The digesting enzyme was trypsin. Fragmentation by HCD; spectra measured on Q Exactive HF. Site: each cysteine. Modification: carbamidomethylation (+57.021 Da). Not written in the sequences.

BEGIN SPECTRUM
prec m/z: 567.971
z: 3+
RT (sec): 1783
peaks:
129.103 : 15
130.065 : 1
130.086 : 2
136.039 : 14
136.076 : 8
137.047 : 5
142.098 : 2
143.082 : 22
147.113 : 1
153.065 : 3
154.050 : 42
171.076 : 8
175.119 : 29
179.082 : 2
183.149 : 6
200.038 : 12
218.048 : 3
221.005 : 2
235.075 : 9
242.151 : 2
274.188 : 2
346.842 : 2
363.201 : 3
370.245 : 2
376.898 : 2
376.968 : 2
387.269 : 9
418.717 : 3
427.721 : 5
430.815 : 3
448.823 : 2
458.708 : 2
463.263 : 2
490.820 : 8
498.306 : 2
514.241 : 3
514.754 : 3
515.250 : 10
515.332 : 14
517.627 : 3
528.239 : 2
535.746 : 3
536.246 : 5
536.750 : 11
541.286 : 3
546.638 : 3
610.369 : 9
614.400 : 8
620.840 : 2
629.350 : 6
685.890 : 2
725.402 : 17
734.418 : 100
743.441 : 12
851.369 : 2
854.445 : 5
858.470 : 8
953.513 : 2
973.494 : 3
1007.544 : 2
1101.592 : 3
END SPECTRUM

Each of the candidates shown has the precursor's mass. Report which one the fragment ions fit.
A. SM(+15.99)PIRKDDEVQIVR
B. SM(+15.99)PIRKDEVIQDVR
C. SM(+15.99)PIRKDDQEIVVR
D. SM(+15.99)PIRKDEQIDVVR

A
Series b and y, matched ions: 13 for A, 9 for B, 10 for C and 9 for D.

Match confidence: 99%
Fragment ions: 171.076 is b2-CH4SO; 175.119 is y1; 235.075 is b2; 242.151 is internal QI; 274.188 is y2; 370.245 is y3-NH3; 387.269 is y3; 498.306 is y4-NH3; 515.332 is y4; 535.746 is b9-H2O 2+; 536.246 is b9-NH3 2+; 546.638 is parent-CH4SO 3+; 610.369 is internal PIRKD; 614.400 is y5; 620.840 is y10-NH3 2+; 629.350 is y10 2+; 685.890 is y11 2+; 734.418 is y12 2+; 743.441 is y6; 858.470 is y7; 973.494 is y8; 1101.592 is y9